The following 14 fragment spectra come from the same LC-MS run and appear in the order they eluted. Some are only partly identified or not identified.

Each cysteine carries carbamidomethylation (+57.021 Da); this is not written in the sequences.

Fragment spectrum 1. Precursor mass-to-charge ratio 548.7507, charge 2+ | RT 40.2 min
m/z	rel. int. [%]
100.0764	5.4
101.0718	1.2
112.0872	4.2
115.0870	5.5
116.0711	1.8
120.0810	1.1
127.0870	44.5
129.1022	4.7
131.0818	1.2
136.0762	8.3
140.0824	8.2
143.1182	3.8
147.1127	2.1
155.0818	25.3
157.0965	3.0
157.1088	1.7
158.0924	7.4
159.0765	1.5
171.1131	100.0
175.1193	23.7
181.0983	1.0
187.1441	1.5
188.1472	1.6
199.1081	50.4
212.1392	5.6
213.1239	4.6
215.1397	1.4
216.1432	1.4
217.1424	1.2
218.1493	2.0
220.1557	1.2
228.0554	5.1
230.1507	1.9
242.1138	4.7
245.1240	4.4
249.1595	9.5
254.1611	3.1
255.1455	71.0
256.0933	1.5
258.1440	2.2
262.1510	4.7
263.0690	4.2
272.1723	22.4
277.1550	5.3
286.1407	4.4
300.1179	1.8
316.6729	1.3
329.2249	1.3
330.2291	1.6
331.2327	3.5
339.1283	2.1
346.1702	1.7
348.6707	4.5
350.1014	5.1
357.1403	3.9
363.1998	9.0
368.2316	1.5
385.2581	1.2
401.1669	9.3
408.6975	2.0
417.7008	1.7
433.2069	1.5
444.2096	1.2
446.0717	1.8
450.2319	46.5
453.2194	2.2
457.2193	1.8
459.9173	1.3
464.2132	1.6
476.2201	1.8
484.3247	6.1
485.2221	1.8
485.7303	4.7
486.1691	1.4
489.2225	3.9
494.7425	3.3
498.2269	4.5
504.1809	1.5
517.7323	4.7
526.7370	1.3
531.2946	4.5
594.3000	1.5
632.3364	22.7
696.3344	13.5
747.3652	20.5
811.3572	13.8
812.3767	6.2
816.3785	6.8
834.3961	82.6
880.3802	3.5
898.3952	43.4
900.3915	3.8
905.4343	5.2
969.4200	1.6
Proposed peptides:
- [+26.0157]-TASDM[+15.9949]VSTSR | 85%
Peaks accounted for:
y1 175.12
y2 262.15
y3 363.20
y4 450.23
y6 696.33
y6++ 348.67
y7 811.36
y8 898.40
y9++ 485.22
b2 199.11
b3 286.14
b4 401.17
y1-H2O 157.11
y1-NH3 158.09
y2-NH3 245.12
y3-NH3 346.17
y4-NH3 433.21
y5-H2O 531.29
y6-CH4SO 632.34
y6-CH4SO++ 316.67
y7-CH4SO 747.37
y8-CH4SO 834.40
y8-H2O 880.38
y9-CH4SO 905.43
y9-CH4SO++ 453.22
y9-H2O++ 476.22
b2-H2O 181.10
a1 100.08
a2 171.11
a3 258.14
int(AS-CO) 131.08
int(AS) 159.08
int(DM[+15.9949]) 263.07
int(SDM[+15.9949]) 350.10
Imm-R-NH3 112.09

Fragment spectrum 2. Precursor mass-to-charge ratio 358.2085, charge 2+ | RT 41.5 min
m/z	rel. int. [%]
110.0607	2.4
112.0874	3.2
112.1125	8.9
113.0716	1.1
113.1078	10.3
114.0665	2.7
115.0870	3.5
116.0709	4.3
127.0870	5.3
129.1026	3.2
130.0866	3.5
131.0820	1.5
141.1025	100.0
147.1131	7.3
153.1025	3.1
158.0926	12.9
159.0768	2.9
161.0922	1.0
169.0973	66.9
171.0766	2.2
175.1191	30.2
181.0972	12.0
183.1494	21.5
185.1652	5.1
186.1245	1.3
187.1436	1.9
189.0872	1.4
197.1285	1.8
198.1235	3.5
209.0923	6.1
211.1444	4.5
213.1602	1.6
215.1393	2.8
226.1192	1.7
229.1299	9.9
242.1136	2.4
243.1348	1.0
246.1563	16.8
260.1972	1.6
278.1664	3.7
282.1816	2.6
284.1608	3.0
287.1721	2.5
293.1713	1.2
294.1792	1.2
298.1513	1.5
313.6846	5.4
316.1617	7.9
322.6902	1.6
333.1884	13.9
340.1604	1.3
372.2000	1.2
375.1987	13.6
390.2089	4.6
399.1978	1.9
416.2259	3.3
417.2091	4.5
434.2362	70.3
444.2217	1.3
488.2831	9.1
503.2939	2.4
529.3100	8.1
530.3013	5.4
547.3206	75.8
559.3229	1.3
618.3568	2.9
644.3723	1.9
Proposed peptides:
- [+26.0157]-AALTSAR | 85%
Peaks accounted for:
y1 175.12
y2 246.16
y3 333.19
y4 434.24
y5 547.32
y6 618.36
b2 169.10
b3 282.18
y1-NH3 158.09
y2-NH3 229.13
y3-NH3 316.16
y4-H2O 416.23
y4-NH3 417.21
y5-H2O 529.31
a2 141.10
int(SA-CO) 131.08
int(SA) 159.08
int(TS-CO) 161.09
int(TS-H2O) 171.08
int(LT-CO) 187.14
int(TS) 189.09
int(LT-H2O) 197.13
int(LT) 215.14
Imm-R-NH3 112.09

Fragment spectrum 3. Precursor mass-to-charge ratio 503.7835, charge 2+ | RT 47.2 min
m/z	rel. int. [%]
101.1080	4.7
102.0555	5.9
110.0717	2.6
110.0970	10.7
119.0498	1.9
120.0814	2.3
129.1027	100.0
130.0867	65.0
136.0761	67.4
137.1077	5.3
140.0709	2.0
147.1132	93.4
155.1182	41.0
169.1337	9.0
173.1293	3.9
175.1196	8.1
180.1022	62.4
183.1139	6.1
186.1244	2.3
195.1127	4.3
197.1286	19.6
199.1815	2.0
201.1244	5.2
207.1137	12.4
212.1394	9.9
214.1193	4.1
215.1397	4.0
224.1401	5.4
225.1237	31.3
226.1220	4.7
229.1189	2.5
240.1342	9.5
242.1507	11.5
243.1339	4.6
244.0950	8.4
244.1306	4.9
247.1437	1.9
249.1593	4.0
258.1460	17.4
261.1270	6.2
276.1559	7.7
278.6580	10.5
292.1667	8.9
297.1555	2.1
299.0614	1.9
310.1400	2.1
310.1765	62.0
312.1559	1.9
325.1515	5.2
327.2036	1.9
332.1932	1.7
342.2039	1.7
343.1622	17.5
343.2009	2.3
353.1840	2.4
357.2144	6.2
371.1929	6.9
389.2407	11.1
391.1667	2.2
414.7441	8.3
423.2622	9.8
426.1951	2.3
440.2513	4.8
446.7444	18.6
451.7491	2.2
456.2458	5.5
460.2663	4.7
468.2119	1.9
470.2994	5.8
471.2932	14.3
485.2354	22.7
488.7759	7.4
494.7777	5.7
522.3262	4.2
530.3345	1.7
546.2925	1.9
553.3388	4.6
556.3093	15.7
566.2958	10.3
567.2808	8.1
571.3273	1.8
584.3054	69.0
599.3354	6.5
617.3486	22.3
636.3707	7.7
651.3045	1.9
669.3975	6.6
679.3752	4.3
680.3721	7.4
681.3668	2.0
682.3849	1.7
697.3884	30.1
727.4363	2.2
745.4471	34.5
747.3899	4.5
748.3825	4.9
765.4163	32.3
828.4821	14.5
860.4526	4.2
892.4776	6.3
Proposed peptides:
- [+26.0157]-SKENVLYK | 90%
Peaks accounted for:
y1 147.11
y2 310.18
y3 423.26
y4 522.33
y5 636.37
y6 765.42
b2 242.15
b3 371.19
b4 485.24
b5 584.31
b6 697.39
b7 860.45
y1-H2O 129.10
y1-NH3 130.09
y2-H2O 292.17
y6-NH3 748.38
b2-H2O 224.14
b2-NH3 225.12
b3-H2O 353.18
b4-NH3 468.21
b5-H2O 566.30
b5-NH3 567.28
b6-H2O 679.38
a3 343.20
a5 556.31
a6 669.40
prec-H2O++ 494.78
int(NV-CO) 186.12
int(NV) 214.12
int(KE-H2O) 240.13
int(EN) 244.10
int(KE) 258.15
int(ENV-H2O) 325.15
int(NVL) 327.20
int(ENV) 343.16
int(ENVL) 456.25
Imm-K 101.11
Imm-E 102.06
Imm-Y 136.08

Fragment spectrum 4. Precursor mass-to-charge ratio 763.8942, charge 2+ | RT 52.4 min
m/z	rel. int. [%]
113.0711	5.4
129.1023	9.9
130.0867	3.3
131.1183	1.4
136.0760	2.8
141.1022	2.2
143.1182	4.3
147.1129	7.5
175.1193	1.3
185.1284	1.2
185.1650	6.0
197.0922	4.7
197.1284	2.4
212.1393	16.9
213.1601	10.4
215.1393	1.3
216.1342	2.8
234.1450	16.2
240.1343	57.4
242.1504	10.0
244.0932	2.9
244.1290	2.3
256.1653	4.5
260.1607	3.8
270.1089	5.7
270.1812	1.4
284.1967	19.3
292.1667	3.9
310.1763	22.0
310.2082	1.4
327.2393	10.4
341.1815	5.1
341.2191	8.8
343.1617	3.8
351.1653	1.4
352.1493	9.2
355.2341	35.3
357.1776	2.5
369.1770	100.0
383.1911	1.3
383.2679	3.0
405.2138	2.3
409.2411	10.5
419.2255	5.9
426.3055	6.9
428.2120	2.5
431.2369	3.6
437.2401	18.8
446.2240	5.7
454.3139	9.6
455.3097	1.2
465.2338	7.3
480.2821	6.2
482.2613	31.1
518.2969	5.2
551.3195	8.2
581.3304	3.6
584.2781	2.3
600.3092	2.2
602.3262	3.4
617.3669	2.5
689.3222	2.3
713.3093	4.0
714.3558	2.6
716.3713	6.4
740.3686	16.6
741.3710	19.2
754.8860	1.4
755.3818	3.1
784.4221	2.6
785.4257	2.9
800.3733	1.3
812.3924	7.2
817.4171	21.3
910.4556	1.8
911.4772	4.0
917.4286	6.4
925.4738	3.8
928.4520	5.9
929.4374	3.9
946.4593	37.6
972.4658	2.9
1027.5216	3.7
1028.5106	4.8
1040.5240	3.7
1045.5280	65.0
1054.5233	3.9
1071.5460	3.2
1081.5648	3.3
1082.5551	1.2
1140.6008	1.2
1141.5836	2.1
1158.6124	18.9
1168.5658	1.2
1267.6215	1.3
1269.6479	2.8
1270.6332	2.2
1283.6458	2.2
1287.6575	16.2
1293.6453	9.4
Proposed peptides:
- [+26.0157]-VNEIVETNRPDSK | 40%
Peaks accounted for:
y1 147.11
y2 234.15
y4 446.22
y5 602.33
y6 716.37
y7 817.42
y8 946.46
y9 1045.53
y10 1158.61
y11 1287.66
b2 240.13
b3 369.18
b4 482.26
b5 581.33
b9 1081.56
b11 1293.65
y1-H2O 129.10
y1-NH3 130.09
y2-H2O 216.13
y4-H2O 428.21
y8-H2O 928.45
y8-NH3 929.44
y9-H2O 1027.52
y9-NH3 1028.51
y10-H2O 1140.60
y10-NH3 1141.58
y11-H2O 1269.65
y11-NH3 1270.63
b3-H2O 351.17
b3-NH3 352.15
b4-NH3 465.23
a2 212.14
a3 341.18
prec-H2O++ 754.89
prec-NH3++ 755.38
int(IV-CO) 185.17
int(IV) 213.16
int(NE) 244.09
int(NEI) 357.18

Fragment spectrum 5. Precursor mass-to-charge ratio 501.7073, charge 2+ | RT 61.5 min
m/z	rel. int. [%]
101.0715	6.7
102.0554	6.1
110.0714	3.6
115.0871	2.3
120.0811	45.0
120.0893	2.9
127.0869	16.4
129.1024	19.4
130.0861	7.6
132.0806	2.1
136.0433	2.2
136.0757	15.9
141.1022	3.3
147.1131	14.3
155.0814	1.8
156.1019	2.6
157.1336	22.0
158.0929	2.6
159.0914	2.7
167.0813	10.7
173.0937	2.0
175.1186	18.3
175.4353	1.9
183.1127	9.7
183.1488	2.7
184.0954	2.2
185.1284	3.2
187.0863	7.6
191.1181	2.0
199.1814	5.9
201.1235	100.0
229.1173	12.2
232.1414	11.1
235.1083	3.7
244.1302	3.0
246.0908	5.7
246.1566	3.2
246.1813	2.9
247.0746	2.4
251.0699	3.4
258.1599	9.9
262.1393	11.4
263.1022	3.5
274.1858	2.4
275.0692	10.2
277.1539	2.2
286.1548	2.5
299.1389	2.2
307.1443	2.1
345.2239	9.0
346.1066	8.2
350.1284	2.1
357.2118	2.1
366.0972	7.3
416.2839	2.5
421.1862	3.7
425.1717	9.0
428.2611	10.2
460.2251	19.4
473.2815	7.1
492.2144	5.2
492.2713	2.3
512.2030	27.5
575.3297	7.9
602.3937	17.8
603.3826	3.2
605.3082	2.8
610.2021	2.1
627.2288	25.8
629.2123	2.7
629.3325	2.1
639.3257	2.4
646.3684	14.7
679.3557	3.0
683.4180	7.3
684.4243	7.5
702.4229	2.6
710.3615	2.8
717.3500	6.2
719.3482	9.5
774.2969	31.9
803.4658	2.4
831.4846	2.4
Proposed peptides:
- DLFDSM[+31.9898]DK | 90%
Peaks accounted for:
y1 147.11
y2 262.14
y3 425.17
y4 512.20
y5 627.23
y6 774.30
b2 229.12
y1-H2O 129.10
y1-NH3 130.09
y2-H2O 244.13
y5-NH3 610.20
a2 201.12
int(FD-CO) 235.11
int(SM[+31.9898]) 251.07
int(FD) 263.10
int(DSM[+31.9898]) 366.10
Imm-F 120.08

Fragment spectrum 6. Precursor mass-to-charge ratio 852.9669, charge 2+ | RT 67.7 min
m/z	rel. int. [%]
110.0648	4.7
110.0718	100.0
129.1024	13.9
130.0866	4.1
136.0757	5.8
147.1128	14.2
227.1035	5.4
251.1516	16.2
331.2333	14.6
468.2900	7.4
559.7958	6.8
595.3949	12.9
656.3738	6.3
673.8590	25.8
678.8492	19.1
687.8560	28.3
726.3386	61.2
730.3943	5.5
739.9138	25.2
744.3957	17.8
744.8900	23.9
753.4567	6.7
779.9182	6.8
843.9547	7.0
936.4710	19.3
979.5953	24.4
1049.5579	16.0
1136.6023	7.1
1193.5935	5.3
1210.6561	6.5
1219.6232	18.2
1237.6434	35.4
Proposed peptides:
- [+26.0157]-AELRDDPIISTHLAK | 75%
Peaks accounted for:
y1 147.11
y3 331.23
y4 468.29
y6 656.37
y9 979.60
y13++ 739.91
b2 227.10
b6 726.34
b8 936.47
b9 1049.56
b10 1136.60
b11 1237.64
b12++ 687.86
b13++ 744.40
b14++ 779.92
y1-H2O 129.10
y1-NH3 130.09
b10-H2O++ 559.80
b11-H2O 1219.62
b12-H2O++ 678.85
prec-H2O++ 843.95
int(HL) 251.15
Imm-H 110.07

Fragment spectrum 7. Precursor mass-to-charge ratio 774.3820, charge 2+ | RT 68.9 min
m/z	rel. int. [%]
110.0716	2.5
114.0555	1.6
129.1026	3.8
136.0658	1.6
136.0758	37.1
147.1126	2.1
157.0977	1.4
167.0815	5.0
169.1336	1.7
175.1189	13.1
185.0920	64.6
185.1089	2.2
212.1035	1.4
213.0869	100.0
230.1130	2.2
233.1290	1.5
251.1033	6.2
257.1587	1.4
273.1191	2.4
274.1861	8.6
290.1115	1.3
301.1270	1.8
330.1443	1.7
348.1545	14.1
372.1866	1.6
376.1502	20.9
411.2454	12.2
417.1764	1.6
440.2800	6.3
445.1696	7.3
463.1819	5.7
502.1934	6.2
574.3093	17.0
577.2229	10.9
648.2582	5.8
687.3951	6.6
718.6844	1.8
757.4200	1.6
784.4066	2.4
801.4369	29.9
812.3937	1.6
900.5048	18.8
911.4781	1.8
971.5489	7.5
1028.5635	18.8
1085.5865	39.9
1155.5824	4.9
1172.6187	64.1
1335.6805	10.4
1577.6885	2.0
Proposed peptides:
- [+26.0157]-DAYSGGAVNLYHVR | 90%
Peaks accounted for:
y1 175.12
y2 274.19
y3 411.25
y4 574.31
y5 687.40
y6 801.44
y7 900.50
y8 971.55
y9 1028.56
y10 1085.59
y11 1172.62
y12 1335.68
b2 213.09
b3 376.15
b4 463.18
b6 577.22
b7 648.26
y2-NH3 257.16
y6-NH3 784.41
y11-NH3 1155.58
b4-H2O 445.17
b5-H2O 502.19
a1 114.06
a2 185.09
a3 348.15
int(YS) 251.10
int(SGGA) 273.12
int(YH) 301.13
Imm-H 110.07
Imm-Y 136.08

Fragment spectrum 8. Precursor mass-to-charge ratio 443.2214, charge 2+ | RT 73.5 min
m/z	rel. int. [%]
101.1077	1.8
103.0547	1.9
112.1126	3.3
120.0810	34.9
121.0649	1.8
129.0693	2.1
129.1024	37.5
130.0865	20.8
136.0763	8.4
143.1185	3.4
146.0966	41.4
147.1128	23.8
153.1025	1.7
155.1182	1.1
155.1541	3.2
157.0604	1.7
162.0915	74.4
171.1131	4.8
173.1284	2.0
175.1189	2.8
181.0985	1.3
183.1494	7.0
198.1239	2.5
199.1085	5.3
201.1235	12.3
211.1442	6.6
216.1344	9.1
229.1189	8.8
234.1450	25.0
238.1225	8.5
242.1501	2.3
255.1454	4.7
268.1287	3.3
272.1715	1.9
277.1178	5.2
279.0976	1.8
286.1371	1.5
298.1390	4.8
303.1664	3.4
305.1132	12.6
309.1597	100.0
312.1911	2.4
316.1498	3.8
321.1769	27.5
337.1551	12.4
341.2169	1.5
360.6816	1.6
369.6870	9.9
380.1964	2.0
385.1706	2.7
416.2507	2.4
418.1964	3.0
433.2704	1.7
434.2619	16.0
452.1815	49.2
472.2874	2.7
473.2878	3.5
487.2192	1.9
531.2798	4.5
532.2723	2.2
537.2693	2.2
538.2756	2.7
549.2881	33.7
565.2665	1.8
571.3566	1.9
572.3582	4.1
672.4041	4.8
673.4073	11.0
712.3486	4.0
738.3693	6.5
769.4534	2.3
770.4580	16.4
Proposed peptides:
- [+26.0157]-FYDLSSK | 85%
Peaks accounted for:
y1 147.11
y2 234.15
y3 321.18
y4 434.26
y5 549.29
y6 712.35
b2 337.16
b3 452.18
b4 565.27
y1-H2O 129.10
y1-NH3 130.09
y2-H2O 216.13
y3-H2O 303.17
y4-H2O 416.25
y5-H2O 531.28
a1 146.10
a2 309.16
a4 537.27
int(LS-CO) 173.13
int(LS) 201.12
int(DL) 229.12
int(YD) 279.10
int(DLS-H2O) 298.14
int(DLS) 316.15
Imm-K 101.11
Imm-F 120.08
Imm-Y 136.08

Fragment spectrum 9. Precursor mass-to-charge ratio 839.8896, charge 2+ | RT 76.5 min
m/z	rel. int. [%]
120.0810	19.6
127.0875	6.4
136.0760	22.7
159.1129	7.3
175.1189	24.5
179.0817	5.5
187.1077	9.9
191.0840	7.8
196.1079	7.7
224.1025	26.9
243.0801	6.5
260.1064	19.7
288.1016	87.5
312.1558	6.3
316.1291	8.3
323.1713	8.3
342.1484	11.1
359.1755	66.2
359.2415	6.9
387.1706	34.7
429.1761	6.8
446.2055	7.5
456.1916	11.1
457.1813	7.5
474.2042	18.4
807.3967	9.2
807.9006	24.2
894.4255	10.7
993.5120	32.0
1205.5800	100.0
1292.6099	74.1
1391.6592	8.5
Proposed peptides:
- [+42.0106]-MNVSPDVNYEELAR | 85%
Peaks accounted for:
y1 175.12
y3 359.24
y7 894.43
y8 993.51
y10 1205.58
y11 1292.61
y12 1391.66
b2 288.10
b3 387.17
b4 474.20
b4-H2O 456.19
b4-NH3 457.18
a2 260.11
a3 359.18
a4 446.21
int(VS-CO) 159.11
int(VS) 187.11
int(PDV) 312.16
Imm-Y 136.08

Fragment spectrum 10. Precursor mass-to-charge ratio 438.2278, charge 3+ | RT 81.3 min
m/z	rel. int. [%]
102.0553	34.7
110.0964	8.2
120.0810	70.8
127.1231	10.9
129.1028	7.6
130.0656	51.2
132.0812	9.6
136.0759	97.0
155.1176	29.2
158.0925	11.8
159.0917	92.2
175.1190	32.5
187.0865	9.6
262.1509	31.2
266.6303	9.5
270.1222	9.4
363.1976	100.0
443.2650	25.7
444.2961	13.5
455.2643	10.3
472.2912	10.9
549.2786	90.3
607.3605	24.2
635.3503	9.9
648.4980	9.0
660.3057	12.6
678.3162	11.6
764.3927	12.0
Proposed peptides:
- [+26.0157]-KLGFYEWTSR | 90%
Peaks accounted for:
y1 175.12
y2 262.15
y3 363.20
y4 549.28
y5 678.32
b1 155.12
b4 472.29
b5 635.35
b6 764.39
y1-NH3 158.09
y4-NH3++ 266.63
y5-H2O 660.31
b4-NH3 455.26
a1 127.12
a4 444.30
a5 607.36
Imm-E 102.06
Imm-F 120.08
Imm-Y 136.08
Imm-W 159.09

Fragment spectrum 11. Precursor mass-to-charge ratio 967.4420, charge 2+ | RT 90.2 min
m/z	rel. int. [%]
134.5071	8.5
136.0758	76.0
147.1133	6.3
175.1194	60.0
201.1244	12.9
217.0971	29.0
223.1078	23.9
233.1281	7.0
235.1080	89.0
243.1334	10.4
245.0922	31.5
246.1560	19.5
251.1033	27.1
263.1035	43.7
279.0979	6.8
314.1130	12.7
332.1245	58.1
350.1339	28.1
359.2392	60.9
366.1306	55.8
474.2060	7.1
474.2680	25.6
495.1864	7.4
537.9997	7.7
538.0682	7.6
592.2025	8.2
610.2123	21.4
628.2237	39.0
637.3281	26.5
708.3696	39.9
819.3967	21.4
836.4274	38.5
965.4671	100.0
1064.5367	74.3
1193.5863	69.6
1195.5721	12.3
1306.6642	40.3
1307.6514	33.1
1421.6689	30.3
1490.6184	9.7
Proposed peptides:
- [+42.0106]-GYSYDLEVEQAYDLAR | 85%
Peaks accounted for:
y1 175.12
y2 246.16
y3 359.24
y4 474.27
y5 637.33
y6 708.37
y7 836.43
y8 965.47
y9 1064.54
y10 1193.59
y11 1306.66
b2 263.10
b3 350.13
b5 628.22
y7-NH3 819.40
b2-H2O 245.09
b3-H2O 332.12
b4-H2O 495.19
b5-H2O 610.21
a2 235.11
int(YS-CO) 223.11
int(LE) 243.13
int(YS) 251.10
int(YD) 279.10
int(SYD) 366.13
Imm-Y 136.08

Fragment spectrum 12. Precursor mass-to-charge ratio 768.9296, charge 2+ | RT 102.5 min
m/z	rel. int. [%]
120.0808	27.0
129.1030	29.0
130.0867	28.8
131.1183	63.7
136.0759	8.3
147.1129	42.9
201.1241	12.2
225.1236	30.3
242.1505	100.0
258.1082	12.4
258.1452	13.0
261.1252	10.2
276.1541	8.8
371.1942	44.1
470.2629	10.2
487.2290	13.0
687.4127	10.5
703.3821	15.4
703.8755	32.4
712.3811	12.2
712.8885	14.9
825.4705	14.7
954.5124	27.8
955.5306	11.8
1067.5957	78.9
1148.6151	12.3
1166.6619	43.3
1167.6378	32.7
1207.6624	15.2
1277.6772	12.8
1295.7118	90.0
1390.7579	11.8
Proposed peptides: no confident match

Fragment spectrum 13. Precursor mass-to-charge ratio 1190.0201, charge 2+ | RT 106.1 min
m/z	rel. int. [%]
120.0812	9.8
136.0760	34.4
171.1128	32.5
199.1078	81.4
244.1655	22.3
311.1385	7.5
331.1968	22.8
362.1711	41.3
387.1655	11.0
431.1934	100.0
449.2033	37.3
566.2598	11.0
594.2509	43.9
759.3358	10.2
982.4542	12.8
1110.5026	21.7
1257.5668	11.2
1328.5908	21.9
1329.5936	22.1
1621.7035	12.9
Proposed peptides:
- [+26.0157]-TAYSYFYEAFEGYDSIDSPK | 40%
Peaks accounted for:
y2 244.17
y3 331.20
y10 1110.50
y11 1257.57
y12 1328.59
b2 199.11
b3 362.17
b4 449.20
b6 759.34
b4-H2O 431.19
b5-H2O 594.25
a2 171.11
int(YF) 311.14
Imm-F 120.08
Imm-Y 136.08
y12 iso1 1329.59

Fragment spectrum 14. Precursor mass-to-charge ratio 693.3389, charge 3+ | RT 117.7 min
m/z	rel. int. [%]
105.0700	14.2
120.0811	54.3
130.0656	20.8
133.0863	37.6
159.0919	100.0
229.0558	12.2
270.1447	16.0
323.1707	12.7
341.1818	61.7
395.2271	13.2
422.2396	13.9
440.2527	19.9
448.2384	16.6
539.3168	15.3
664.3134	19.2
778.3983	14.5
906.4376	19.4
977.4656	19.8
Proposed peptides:
- [+42.0106]-LNAVVNDFWAEISESVDK | 40%
Peaks accounted for:
y4 448.24
y6 664.31
y8 906.44
y9 977.47
b2 270.14
b3 341.18
b4 440.25
b5 539.32
b3-H2O 323.17
b4-H2O 422.24
Imm-F 120.08
Imm-W 159.09

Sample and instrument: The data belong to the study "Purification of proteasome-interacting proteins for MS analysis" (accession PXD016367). Derived from Homo sapiens. The sample: strain: HCT116; material: cells; genotype: PSMD6-EGFP-3xFLAG knock-in (homozygous); treatment: formaldehyde cross-linking 0.2%; extract: anti-FLAG pull-down, FLAG peptide elution. Digestion was done with trypsin. Spectra from Q Exactive, fragmentation method HCD.